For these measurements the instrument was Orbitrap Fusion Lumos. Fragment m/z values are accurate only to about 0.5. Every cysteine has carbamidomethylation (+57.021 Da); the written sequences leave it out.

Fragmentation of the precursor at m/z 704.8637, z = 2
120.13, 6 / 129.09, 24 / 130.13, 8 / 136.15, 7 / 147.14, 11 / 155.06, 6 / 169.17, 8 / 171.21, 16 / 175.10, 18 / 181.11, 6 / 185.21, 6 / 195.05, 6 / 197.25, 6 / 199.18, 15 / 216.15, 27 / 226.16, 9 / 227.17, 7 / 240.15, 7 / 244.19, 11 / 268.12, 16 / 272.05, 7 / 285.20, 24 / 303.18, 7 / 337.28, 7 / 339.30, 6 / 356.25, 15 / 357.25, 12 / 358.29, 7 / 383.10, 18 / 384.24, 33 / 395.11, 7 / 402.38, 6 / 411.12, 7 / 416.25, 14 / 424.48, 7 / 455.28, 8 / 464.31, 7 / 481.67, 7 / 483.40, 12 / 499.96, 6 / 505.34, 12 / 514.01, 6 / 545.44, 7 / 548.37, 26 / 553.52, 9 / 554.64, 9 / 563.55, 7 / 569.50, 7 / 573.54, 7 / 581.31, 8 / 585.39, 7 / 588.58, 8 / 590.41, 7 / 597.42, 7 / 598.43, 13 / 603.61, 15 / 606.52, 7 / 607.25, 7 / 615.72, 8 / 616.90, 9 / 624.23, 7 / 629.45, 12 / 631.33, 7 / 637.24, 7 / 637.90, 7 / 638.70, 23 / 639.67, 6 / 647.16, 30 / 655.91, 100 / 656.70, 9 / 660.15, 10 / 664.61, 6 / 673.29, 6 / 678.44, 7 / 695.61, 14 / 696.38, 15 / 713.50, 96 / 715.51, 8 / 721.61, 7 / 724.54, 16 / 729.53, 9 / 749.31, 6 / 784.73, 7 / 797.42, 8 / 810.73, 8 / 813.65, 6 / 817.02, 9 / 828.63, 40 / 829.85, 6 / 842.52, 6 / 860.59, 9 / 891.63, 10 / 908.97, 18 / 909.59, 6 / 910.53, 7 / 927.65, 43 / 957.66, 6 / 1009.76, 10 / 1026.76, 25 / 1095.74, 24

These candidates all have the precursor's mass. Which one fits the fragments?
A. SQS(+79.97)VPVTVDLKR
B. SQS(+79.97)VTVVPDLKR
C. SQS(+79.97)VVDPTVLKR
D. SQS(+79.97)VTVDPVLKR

C (SQS(+79.97)VVDPTVLKR).

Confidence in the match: 99%
Identified fragments: 175.10 [y1] | 199.18 [b2-NH3] | 216.15 [b2] | 285.20 [b3-H3PO4 or y2-H2O] | 303.18 [y2] | 383.10 [b3] | 384.24 [b4-H3PO4] | 416.25 [y3] | 483.40 [b5-H3PO4] | 581.31 [b5] | 598.43 [b6-H3PO4 or y5-H2O] | 655.91 [p-H3PO4(2+)] | 678.44 [b6-H2O] | 713.50 [y6] | 828.63 [y7] | 909.59 [y8-H2O] | 910.53 [y8-NH3] | 927.65 [y8] | 1026.76 [y9] | 1095.74 [y10-H3PO4]